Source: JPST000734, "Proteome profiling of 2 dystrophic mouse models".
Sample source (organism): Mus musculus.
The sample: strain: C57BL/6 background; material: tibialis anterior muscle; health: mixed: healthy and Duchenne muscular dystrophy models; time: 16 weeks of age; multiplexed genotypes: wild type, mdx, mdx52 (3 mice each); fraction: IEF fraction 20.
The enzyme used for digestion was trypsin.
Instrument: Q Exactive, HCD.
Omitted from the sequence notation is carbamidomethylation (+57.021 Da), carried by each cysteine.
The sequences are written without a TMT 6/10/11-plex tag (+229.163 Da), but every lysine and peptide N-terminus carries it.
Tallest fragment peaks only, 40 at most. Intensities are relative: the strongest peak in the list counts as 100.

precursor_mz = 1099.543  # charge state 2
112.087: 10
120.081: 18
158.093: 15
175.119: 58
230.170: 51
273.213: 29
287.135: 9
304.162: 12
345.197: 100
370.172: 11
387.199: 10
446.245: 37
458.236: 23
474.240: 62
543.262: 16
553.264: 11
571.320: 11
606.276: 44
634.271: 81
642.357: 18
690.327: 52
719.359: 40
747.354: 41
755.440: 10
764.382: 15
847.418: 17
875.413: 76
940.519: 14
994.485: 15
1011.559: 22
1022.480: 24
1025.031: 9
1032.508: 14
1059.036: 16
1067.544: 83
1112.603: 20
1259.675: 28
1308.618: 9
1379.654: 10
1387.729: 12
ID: DECLQFTANALALAM[Oxidation]ER
Probability: 99%
Chemical formula: C90[13C]4H153N24[15N]O31S2
Monoisotopic mass: 2197.0710 Da
Matched intensity: 85%
Cleavages seen: 10 of 16
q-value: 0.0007
Organism: Mus musculus
Order not fixed by the main ion series: T7-N9, L11-M15
Peak assignments: 175.119 -> y1, 304.162 -> y2, 345.197 -> b1, 474.240 -> b2, 634.271 -> b3, 747.354 -> b4, 875.413 -> b5, 1022.480 -> b6, 1308.618 -> b9, 1379.654 -> b10, 158.093 -> y1-NH3, 287.135 -> y2-NH3, 387.199 -> y3-CH4SO, 458.236 -> y4-CH4SO, 571.320 -> y5-CH4SO, 642.357 -> y6-CH4SO, 755.440 -> y7-CH4SO, 940.519 -> y9-CH4SO, 1011.559 -> y10-CH4SO, 1112.603 -> y11-CH4SO, 1259.675 -> y12-CH4SO, 1387.729 -> y13-CH4SO, 446.245 -> a2, 606.276 -> a3, 719.359 -> a4, 847.418 -> a5, 994.485 -> a6, 1067.544 -> precursor-CH4SO^2, 112.087 -> immonium R-NH3, 120.081 -> immonium F, 230.170 -> cleaved tag